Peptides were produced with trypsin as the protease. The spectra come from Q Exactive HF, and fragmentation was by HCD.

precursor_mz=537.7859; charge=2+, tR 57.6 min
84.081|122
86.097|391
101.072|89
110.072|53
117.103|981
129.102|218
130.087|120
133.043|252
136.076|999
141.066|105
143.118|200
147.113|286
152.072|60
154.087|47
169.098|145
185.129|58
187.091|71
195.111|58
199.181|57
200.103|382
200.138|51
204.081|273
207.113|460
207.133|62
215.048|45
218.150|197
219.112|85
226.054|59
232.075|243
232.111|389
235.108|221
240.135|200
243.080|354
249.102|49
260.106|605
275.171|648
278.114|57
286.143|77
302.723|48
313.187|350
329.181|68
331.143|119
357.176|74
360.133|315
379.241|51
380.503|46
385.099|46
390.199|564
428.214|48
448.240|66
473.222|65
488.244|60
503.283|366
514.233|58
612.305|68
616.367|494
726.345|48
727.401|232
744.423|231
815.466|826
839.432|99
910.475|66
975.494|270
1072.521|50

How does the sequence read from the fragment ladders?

For the precursor at m/z 537.7859 in charge state 2+, the neutral mass is 1073.557 Da.

Reading from the C-terminal end, the y series starts at water plus a proton (19.018):
y1 147.113: +128.095 = K
y2 218.150: +71.037 = A
y3 275.171: +57.021 = G
y4 390.199: +115.028 = D
y5 503.283: +113.084 = L/I
y6 616.367: +113.084 = L/I
y7 744.423: +128.056 = Q
y8 815.466: +71.043 = A
y9 975.494: +160.028 = C(+57.02)
Remaining mass between the last y ion and MH+: 99.07 = V

From a start of one proton (1.007), the b ions read from the N-terminal end:
b2 260.106: +259.099 = a mass that would fit C(+57.02) + V, or M + Q
b3 331.143: +71.037 = A

Calculated mass 1073.554 Da; matched peptide VC[Carbamidomethyl]AQLIDGAK. The masses do not tell L from I, so that choice is not read from the ladders.

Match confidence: 99%
Peak labels: 147.113 -> y1+ | 218.150 -> y2+ | 275.171 -> y3+ | 390.199 -> y4+ | 503.283 -> y5+ | 616.367 -> y6+ | 744.423 -> y7+ | 815.466 -> y8+ | 975.494 -> y9+ | 260.106 -> b2+ | 331.143 -> b3+ | 129.102 -> y1-H2O+ | 130.087 -> y1-NH3+ | 200.138 -> y2-H2O+ | 727.401 -> y7-NH3+ | 232.111 -> a2+ | 200.103 -> internal AQ | 204.081 -> internal C[Carbamidomethyl]A-CO | 232.075 -> internal C[Carbamidomethyl]A | 286.143 -> internal IDG | 313.187 -> internal AQL | 357.176 -> internal IDGA | 360.133 -> internal C[Carbamidomethyl]AQ | 473.222 -> internal C[Carbamidomethyl]AQL | 84.081 -> immonium K-NH3 | 86.097 -> immonium L/I | 101.072 -> immonium Q | 133.043 -> immonium C(cam)